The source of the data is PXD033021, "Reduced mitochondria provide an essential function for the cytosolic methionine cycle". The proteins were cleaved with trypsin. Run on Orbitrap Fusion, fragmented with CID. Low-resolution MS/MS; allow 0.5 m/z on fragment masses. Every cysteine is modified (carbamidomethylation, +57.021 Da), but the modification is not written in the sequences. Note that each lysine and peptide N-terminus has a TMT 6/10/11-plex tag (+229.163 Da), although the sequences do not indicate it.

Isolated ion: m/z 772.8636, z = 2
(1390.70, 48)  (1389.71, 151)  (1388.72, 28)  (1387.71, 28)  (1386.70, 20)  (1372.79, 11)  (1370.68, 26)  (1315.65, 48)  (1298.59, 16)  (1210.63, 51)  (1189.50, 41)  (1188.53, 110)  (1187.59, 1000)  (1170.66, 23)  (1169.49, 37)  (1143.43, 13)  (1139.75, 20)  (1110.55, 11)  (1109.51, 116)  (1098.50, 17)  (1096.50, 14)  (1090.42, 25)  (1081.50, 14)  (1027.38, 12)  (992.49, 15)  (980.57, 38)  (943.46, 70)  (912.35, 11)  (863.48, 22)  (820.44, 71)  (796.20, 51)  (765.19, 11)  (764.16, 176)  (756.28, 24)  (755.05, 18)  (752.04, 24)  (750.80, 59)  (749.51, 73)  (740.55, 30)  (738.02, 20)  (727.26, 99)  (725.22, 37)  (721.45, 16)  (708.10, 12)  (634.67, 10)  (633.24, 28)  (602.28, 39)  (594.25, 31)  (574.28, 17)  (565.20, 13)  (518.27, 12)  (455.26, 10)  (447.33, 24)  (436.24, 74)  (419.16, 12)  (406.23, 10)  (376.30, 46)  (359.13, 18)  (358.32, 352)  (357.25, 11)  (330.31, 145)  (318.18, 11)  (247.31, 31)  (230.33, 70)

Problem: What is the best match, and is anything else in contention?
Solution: QPFFACETCR
Match probability: 0.99
Other possibilities: none found

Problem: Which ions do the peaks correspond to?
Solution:
- 330.31: a1
- 358.32: b1
- 359.13: b1 iso1
- 436.24: y3
- 594.25: y9^2+
- 602.28: b3
- 725.22: y5
- 749.51: b4
- 764.16: parent-18^2+
- 820.44: b5
- 943.46: y7
- 980.57: b6
- 1090.42: y8
- 1109.51: b7
- 1110.55: b7 iso1
- 1169.49: y9-18
- 1170.66: y9-18 iso1
- 1187.59: y9
- 1188.53: y9 iso1
- 1210.63: b8
- 1370.68: b9